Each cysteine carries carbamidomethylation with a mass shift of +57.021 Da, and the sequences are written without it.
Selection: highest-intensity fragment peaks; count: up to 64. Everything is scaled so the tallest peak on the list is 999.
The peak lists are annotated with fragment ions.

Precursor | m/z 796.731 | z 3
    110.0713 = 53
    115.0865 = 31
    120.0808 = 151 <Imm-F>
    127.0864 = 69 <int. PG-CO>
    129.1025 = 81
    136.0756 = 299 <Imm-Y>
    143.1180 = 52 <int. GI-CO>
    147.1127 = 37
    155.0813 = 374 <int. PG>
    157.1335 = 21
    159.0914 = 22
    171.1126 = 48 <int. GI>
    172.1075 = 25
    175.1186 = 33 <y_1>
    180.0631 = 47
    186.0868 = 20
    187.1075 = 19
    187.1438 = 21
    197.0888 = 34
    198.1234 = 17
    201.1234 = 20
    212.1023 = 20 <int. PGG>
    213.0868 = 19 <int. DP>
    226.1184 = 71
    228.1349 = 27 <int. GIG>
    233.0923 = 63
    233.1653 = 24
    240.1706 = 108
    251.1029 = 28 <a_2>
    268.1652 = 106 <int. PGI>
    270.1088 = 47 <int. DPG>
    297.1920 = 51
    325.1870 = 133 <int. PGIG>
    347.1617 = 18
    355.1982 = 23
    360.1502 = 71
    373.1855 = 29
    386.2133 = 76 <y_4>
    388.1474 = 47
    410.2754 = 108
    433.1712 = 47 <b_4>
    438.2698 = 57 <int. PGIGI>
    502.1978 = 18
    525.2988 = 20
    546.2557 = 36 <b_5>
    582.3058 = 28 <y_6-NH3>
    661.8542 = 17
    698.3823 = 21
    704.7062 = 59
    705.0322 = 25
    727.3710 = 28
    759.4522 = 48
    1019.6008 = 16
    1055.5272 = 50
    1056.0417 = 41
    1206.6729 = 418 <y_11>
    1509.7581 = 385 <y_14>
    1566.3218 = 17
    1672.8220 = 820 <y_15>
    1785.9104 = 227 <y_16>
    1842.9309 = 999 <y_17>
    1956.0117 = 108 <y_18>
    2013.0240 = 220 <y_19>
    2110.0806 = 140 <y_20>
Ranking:
- YDPGIGIYGMDFYVVVGRPGGR [very likely]
Chemical formula: C110H162N28O30S | Intensity explained: 78% | Backbone bonds with an ion: 10 of 21 | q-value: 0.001 | Measured neutral mass: 2387.171 Da | Order not shown by the fragments: Y1-D2, G9-D11, F12-R18, P19-G21

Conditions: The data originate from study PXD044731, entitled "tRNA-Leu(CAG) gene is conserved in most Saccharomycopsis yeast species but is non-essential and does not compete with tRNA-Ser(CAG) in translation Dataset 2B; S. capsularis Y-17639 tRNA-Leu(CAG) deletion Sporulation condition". Derived from Saccharomycopsis capsularis. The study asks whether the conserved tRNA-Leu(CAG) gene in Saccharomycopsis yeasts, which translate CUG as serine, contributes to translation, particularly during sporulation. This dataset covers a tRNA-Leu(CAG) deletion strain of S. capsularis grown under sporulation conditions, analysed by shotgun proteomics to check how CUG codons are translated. The sample: strain: NRRL Y-17639; genotype: tRNA-Leu(CAG) deletion; material: cells; treatment: sporulation condition; medium: YM agar; time: 24 days at 25 °C. Enzyme: trypsin. MS instrument: Q Exactive. Fragments with a clear isotope pattern were recalculated as singly charged ions.